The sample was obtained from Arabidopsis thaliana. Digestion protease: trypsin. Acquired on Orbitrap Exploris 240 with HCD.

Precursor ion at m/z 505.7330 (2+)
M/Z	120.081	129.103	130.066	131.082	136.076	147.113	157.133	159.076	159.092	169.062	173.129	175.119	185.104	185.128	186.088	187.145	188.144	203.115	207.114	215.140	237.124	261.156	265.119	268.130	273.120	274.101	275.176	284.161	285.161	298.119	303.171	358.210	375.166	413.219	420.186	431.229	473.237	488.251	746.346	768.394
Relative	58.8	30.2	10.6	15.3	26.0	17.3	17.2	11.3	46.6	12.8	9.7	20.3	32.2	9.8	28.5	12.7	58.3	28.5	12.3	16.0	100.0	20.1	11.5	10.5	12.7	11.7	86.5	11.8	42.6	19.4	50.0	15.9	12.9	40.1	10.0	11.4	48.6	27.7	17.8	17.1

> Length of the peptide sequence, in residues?
Residues: 8.

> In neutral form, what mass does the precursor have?
Using (m/z − 1.00728) × 2, the mass is 1009.451 Da.

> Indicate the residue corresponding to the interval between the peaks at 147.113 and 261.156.
Difference 114.043, in line with asparagine (N) (residue mass 114.043).

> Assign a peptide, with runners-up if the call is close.
TYSWPDNK (probable)

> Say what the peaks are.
[(129.103, "y1-H2O+"), (136.076, "Imm-Y"), (147.113, "y1+"), (159.092, "Imm-W"), (237.124, "y4++"), (261.156, "y2+"), (265.119, "b2+"), (473.237, "y4+"), (746.346, "y6+")]